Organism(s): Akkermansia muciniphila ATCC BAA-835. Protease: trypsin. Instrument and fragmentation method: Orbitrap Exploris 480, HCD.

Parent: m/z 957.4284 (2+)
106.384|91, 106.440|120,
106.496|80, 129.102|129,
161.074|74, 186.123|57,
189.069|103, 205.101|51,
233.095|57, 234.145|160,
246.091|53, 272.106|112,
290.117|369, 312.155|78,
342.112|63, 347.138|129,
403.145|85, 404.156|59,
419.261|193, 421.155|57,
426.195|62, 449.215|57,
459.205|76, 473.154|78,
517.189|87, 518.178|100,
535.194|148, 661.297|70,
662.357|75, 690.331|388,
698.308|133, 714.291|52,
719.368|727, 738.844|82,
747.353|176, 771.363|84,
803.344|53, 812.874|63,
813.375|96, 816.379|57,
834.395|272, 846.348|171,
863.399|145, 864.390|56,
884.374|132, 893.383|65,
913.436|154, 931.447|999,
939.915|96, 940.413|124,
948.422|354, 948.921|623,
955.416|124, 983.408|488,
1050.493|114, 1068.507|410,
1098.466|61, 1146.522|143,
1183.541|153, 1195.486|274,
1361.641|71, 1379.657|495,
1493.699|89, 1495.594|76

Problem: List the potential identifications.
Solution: GMTMNPVDHPN[Deamidated]GGGEGKSK [0.99]

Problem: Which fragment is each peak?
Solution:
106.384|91 ?, 106.440|120 ?,
106.496|80 ?, 129.102|129 y1-H2O,
161.074|74 a2, 186.123|57 GK internal,
189.069|103 b2, 205.101|51 MT-CO internal,
233.095|57 MT internal, 234.145|160 y2,
246.091|53 MN internal, 272.106|112 b3-H2O,
290.117|369 b3, 312.155|78 PVD internal,
342.112|63 ?, 347.138|129 TMN internal,
403.145|85 b4-H2O, 404.156|59 ?,
419.261|193 y4, 421.155|57 b4,
426.195|62 NPVD internal, 449.215|57 PVDH internal,
459.205|76 ?, 473.154|78 ?,
517.189|87 b5-H2O, 518.178|100 b5-NH3,
535.194|148 ?, 661.297|70 PVDHPN[Deamidated] internal,
662.357|75 ?, 690.331|388 y14++,
698.308|133 ?, 714.291|52 b7-NH3,
719.368|727 y8, 738.844|82 y15-NH3++,
747.353|176 y15++, 771.363|84 ?,
803.344|53 ?, 812.874|63 y16++,
813.375|96 y16++ M+1, 816.379|57 y9-H2O,
834.395|272 y9, 846.348|171 b8,
863.399|145 y17++, 864.390|56 ?,
884.374|132 b18++, 893.383|65 ?,
913.436|154 y10-H2O, 931.447|999 y10,
939.915|96 ?, 940.413|124 ?,
948.422|354 parent-H2O++, 948.921|623 parent-NH3++,
955.416|124 a9, 983.408|488 b9,
1050.493|114 y11-H2O, 1068.507|410 y11,
1098.466|61 ?, 1146.522|143 ?,
1183.541|153 y12, 1195.486|274 b11,
1361.641|71 y14-H2O, 1379.657|495 y14,
1493.699|89 y15, 1495.594|76 b15

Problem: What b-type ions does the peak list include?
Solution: b2, b3, b4, b8, b9, b11, b15 and b18.

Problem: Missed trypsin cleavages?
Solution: Total missed: 1 (after K17).

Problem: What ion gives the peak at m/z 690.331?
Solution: At m/z 690.331: y14++, corresponding to the last 14 residues (PVDHPNGGGEGKSK), charge 2+.

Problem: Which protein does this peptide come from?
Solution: Large ribosomal subunit protein uL2 (rplB, B2UMT7), residues 222 to 240.